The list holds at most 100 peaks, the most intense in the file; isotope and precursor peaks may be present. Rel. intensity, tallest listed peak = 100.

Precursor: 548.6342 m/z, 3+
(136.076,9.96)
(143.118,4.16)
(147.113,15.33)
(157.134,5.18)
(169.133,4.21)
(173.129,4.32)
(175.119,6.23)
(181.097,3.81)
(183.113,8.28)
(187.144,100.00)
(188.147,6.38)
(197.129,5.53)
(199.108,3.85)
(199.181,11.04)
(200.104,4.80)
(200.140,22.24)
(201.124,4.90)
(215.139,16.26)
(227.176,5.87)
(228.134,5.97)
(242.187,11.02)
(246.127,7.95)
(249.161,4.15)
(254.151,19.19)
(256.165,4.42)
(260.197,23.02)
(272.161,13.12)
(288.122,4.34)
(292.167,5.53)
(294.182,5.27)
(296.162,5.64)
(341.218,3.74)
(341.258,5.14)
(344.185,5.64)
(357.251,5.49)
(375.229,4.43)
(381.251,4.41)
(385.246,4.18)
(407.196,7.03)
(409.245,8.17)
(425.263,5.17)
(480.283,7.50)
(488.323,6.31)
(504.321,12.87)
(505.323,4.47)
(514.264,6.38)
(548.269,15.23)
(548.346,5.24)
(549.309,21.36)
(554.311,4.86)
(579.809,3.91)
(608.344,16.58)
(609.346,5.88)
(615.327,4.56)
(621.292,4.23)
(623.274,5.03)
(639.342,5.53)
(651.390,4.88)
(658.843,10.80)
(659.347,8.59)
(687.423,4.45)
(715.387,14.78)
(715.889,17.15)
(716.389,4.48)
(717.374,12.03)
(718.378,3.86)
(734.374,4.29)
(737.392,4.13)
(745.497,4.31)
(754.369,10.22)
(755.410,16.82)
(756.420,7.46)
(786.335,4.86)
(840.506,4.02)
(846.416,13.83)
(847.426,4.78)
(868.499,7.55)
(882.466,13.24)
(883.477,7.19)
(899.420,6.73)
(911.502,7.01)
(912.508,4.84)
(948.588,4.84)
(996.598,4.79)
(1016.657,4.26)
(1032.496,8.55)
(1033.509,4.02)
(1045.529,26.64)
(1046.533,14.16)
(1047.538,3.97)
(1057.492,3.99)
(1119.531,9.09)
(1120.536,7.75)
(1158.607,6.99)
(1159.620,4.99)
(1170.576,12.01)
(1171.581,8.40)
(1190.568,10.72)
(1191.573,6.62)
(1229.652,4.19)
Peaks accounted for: 136.076 imm. Y, 147.113 y1, 187.144 a2, 188.147 a2 iso1, 197.129 b2-18, 215.139 b2, 242.187 y2-18, 254.151 internal-LSA-18, 260.197 y2, 272.161 internal-LSA, 375.229 y3, 385.246 internal-ILSA, 407.196 internal-YKD, 514.264 y8-18^2+, 579.809 y9^2+, 615.327 y10^2+, 639.342 y5, 658.843 y11^2+, 659.347 y11^2+ iso1, 715.387 y12^2+, 715.889 y12^2+ iso1, 716.389 y12^2+ iso2, 754.369 y6, 882.466 y7, 883.477 y7 iso1, 1045.529 y8, 1046.533 y8 iso1, 1047.538 y8 iso2, 1158.607 y9, 1159.620 y9 iso1, 1229.652 y10
Best candidate: TILSAIYKDTYDIK
Posterior probability: 0.99
Molecular formula: C76H122N16O24 | Monoisotopic mass: 1642.8818 Da | Share of listed intensity explained: 46% | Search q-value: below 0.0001 | Protein: General negative regulator of transcription subunit 1 (CDC39, P25655) | Measured neutral mass: 1642.881 Da

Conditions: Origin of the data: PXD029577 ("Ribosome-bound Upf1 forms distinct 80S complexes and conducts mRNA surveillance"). Species of origin: Saccharomyces cerevisiae. Conditions of this sample: method: Orbitrap Fusion Lumos, C-terminal FLAG tag dataset. The digesting enzyme was trypsin.